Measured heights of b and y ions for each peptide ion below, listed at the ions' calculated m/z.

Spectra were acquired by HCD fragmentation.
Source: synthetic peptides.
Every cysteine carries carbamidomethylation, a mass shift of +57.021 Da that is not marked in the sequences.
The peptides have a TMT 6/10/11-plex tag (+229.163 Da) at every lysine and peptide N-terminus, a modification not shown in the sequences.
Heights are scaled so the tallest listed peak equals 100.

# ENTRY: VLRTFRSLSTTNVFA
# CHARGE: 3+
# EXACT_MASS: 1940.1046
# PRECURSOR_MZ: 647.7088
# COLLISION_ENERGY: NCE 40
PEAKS
m=237.123 h=31.0 y2
m=299.716 h=3.0 b3++
m=329.239 h=5.0 b1
m=442.323 h=3.0 b2
m=501.824 h=4.0 b6++
m=545.340 h=2.0 b7++
m=598.424 h=1.0 b3
m=601.882 h=2.0 b8++
m=645.398 h=2.0 b9++
m=695.922 h=3.0 b10++
m=746.446 h=11.0 b11++
m=803.467 h=100.0 b12++
m=853.002 h=3.0 b13++

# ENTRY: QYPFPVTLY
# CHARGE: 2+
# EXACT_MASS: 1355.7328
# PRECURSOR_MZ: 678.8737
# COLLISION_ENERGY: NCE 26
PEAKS
m=182.081 h=4.0 y1
m=295.165 h=10.0 y2
m=358.229 h=2.0 b1
m=396.213 h=3.0 y3
m=521.292 h=11.0 b2
m=592.334 h=8.0 y5
m=618.345 h=1.0 b3
m=765.413 h=100.0 b4
m=961.534 h=31.0 b6
m=1062.582 h=28.0 b7
m=1175.666 h=3.0 b8

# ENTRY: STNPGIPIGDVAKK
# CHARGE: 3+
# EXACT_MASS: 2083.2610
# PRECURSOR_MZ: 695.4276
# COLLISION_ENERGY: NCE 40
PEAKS
m=317.202 h=21.0 b1
m=367.270 h=4.0 y2++
m=376.276 h=32.0 y1
m=402.789 h=7.0 y3++
m=418.250 h=21.0 b2
m=452.323 h=46.0 y4++
m=509.837 h=5.0 y5++
m=532.293 h=94.0 b3
m=538.347 h=14.0 y6++
m=594.889 h=5.0 y7++
m=629.346 h=8.0 b4
m=643.416 h=73.0 y8++
m=686.367 h=100.0 b5
m=699.958 h=4.0 y9++
m=728.469 h=3.0 y10++
m=733.534 h=12.0 y2
m=776.995 h=10.0 y11++
m=799.451 h=48.0 b6
m=804.571 h=15.0 y3
m=855.004 h=2.0 b13++
m=896.504 h=2.0 b7
m=903.639 h=14.0 y4
m=1009.588 h=2.0 b8
m=1018.666 h=5.0 y5
m=1075.688 h=21.0 y6
m=1181.636 h=6.0 b10
m=1188.772 h=6.0 y7
m=1280.705 h=1.0 b11
m=1285.824 h=36.0 y8
m=1398.908 h=3.0 y9
m=1455.930 h=1.0 y10
m=1552.983 h=1.0 y11

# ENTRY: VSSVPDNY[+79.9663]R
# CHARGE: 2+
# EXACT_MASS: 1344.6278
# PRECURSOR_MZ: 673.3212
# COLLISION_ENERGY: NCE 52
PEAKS
m=175.119 h=100.0 y1
m=329.239 h=45.0 b1
m=416.271 h=51.0 b2
m=418.149 h=12.0 y2
m=503.303 h=69.0 b3
m=532.192 h=51.0 y3
m=602.371 h=16.0 b4
m=744.271 h=11.0 y5

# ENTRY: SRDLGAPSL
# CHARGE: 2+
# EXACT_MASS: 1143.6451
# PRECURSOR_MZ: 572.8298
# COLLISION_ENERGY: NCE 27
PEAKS
m=132.102 h=2.0 y1
m=219.134 h=5.0 y2
m=316.187 h=100.0 y3
m=351.211 h=7.0 b4++
m=379.722 h=4.0 b5++
m=387.224 h=5.0 y4
m=414.732 h=3.0 y8++
m=415.240 h=34.0 b6++
m=463.766 h=26.0 b7++
m=507.283 h=48.0 b8++
m=557.329 h=36.0 y6
m=588.330 h=46.0 b3
m=758.436 h=2.0 b5
m=828.457 h=3.0 y8
m=829.473 h=38.0 b6
m=1013.558 h=2.0 b8

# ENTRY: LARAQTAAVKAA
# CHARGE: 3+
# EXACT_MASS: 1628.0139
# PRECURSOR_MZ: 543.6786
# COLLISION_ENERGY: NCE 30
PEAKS
m=309.213 h=7.1 y4++
m=321.218 h=8.6 b4++
m=385.248 h=35.7 b5++
m=435.772 h=51.4 b6++
m=471.290 h=84.2 b7++
m=506.809 h=100.0 b8++
m=518.350 h=77.1 y3
m=556.343 h=50.0 b9++
m=617.418 h=54.3 y4
m=688.456 h=52.9 y5
m=759.493 h=27.1 y6
m=860.540 h=14.3 y7
m=941.573 h=10.0 b7
m=1012.610 h=11.4 b8

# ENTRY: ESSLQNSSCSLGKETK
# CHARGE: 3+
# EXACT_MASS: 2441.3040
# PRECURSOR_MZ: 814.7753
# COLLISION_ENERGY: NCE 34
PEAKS
m=359.213 h=100.0 b1
m=376.276 h=79.2 y1
m=446.245 h=40.2 b2
m=477.323 h=79.2 y2
m=482.316 h=25.6 y4++
m=510.826 h=64.6 y5++
m=533.277 h=58.5 b3
m=567.368 h=35.4 y6++
m=606.366 h=45.1 y3
m=610.884 h=26.8 y7++
m=646.361 h=54.9 b4
m=690.900 h=20.7 y8++
m=734.416 h=19.5 y9++
m=774.419 h=59.8 b5
m=777.932 h=23.2 y10++
m=834.953 h=24.4 y11++
m=888.462 h=23.2 b6
m=898.982 h=17.1 y12++
m=918.980 h=13.4 b13++
m=955.524 h=6.1 y13++
m=963.624 h=7.3 y4
m=975.494 h=12.2 b7
m=983.501 h=14.6 b14++
m=999.041 h=9.8 y14++
m=1020.645 h=30.5 y5
m=1034.025 h=7.3 b15++
m=1042.557 h=13.4 y15++
m=1062.526 h=7.3 b8
m=1133.729 h=7.3 y6
m=1220.761 h=7.3 y7
m=1222.557 h=3.7 b9
m=1309.589 h=3.7 b10

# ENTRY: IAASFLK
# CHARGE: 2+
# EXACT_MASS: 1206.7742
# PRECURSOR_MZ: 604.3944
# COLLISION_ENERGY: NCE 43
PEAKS
m=343.254 h=100.0 b1
m=376.276 h=91.0 y1
m=414.291 h=84.0 b2
m=485.328 h=59.0 b3
m=489.360 h=44.0 y2
m=572.361 h=65.0 b4
m=636.428 h=30.0 y3
m=719.429 h=37.0 b5
m=723.460 h=39.0 y4
m=794.497 h=30.0 y5
m=832.513 h=17.0 b6
m=865.534 h=54.0 y6

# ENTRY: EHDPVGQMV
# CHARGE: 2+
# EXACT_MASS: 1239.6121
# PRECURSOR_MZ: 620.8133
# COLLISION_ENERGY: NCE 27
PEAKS
m=249.127 h=14.0 y2
m=354.679 h=6.0 b4++
m=377.185 h=2.0 y3
m=404.214 h=12.0 b5++
m=432.724 h=8.0 b6++
m=434.207 h=3.0 y4
m=496.272 h=6.0 b2
m=496.754 h=100.0 b7++
m=562.274 h=30.0 b8++
m=611.299 h=19.0 b3
m=630.328 h=7.0 y6
m=708.351 h=2.0 b4
m=807.420 h=16.0 b5
m=864.441 h=7.0 b6
m=992.500 h=8.0 b7

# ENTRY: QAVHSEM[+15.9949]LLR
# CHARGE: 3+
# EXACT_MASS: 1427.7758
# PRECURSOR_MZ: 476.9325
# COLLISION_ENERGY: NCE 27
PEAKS
m=175.119 h=24.0 y1
m=288.203 h=7.0 y2
m=333.200 h=79.0 b4++
m=358.229 h=6.0 b1
m=376.716 h=32.0 b5++
m=382.702 h=5.0 y6++
m=401.287 h=8.0 y3
m=429.266 h=36.0 b2
m=441.238 h=22.0 b6++
m=451.232 h=41.0 y7++
m=514.755 h=19.0 b7++
m=528.334 h=100.0 b3
m=536.284 h=1.0 y9++
m=548.323 h=13.0 y4
m=571.297 h=17.0 b8++
m=627.839 h=7.0 b9++
m=665.393 h=6.0 b4
m=677.365 h=12.0 y5
m=764.397 h=40.0 y6
m=901.456 h=6.0 y7

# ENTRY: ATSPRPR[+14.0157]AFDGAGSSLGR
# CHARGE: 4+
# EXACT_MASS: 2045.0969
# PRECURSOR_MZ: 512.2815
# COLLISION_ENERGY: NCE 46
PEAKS
m=173.116 h=2.0 y3++
m=175.119 h=100.0 y1
m=216.632 h=2.0 y4++
m=232.140 h=81.0 y2
m=301.207 h=68.0 b1
m=337.208 h=25.0 b7+++
m=345.224 h=63.0 y3
m=371.724 h=28.0 b5++
m=402.255 h=79.0 b2
m=409.910 h=8.0 b9+++
m=410.201 h=3.0 y9++
m=420.250 h=14.0 b6++
m=432.257 h=83.0 y4
m=448.252 h=57.0 b10+++
m=467.260 h=8.0 b11+++
m=489.287 h=100.0 b3
m=490.939 h=9.0 b12+++
m=509.946 h=10.0 b13+++
m=519.289 h=40.0 y5
m=519.946 h=6.0 y15+++
m=540.827 h=3.0 b8++
m=548.957 h=3.0 y16+++
m=576.310 h=77.0 y6
m=614.362 h=13.0 b9++
m=647.347 h=13.0 y7
m=652.839 h=18.0 y13++
m=671.875 h=10.0 b10++
m=700.386 h=10.0 b11++
m=704.369 h=51.0 y8
m=764.415 h=3.0 b13++
m=779.416 h=5.0 y15++
m=819.396 h=7.0 y9
m=839.494 h=3.0 b6
m=966.464 h=3.0 y10
m=1037.501 h=4.0 y11

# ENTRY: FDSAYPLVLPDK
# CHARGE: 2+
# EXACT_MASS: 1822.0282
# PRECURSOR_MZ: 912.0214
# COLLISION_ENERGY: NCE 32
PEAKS
m=376.276 h=74.0 y1
m=377.239 h=11.0 b1
m=491.303 h=2.7 y2
m=492.266 h=41.1 b2
m=579.298 h=17.8 b3
m=587.358 h=5.5 y8++
m=588.355 h=100.0 y3
m=650.335 h=47.9 b4
m=701.440 h=37.0 y4
m=800.508 h=9.6 y5
m=813.398 h=69.9 b5
m=910.451 h=4.1 b6
m=913.592 h=2.7 y6
m=1010.645 h=38.4 y7
m=1023.535 h=15.1 b7
m=1122.603 h=20.5 b8
m=1173.708 h=6.8 y8
m=1235.687 h=16.4 b9
m=1244.745 h=1.4 y9
m=1331.777 h=5.5 y10
m=1446.804 h=2.7 y11
m=1447.767 h=6.8 b11